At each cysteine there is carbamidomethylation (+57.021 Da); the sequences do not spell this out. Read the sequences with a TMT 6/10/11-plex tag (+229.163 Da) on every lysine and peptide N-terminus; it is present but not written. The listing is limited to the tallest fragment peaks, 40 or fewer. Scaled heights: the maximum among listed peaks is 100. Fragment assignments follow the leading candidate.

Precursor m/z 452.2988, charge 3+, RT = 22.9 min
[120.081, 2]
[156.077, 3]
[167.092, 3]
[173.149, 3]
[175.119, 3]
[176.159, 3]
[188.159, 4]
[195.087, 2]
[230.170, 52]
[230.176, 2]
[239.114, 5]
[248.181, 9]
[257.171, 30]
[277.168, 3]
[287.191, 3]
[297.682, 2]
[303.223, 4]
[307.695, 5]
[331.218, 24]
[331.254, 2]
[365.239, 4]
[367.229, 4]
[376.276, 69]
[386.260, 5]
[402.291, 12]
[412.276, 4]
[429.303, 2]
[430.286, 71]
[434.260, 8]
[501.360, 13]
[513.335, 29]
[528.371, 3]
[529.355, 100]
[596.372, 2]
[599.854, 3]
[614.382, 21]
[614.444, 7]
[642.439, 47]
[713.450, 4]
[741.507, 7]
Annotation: 376.276 is y1, 513.335 is y2, 257.171 is y2++, 614.382 is y3, 307.695 is y3++, 713.450 is y4, 331.218 is b1, 430.286 is b2, 529.355 is b3, 642.439 is b4, 741.507 is b5, 596.372 is y3-H2O, 412.276 is b2-H2O, 303.223 is a1, 402.291 is a2, 501.360 is a3, 614.444 is a4, 239.114 is internal-TH, 230.170 is cleaved tag
Best candidate: TVVLVTHK (99%)
PTMs: only the fixed ones
Elemental formula: C57[13C]8H113N13[15N]2O15
Share of listed intensity explained: 87%

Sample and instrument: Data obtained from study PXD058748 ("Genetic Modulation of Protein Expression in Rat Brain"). Sampled organism(s): Rattus norvegicus. Cleaved with trypsin. The mass spectrometer used was Orbitrap Fusion, with HCD as the fragmentation method.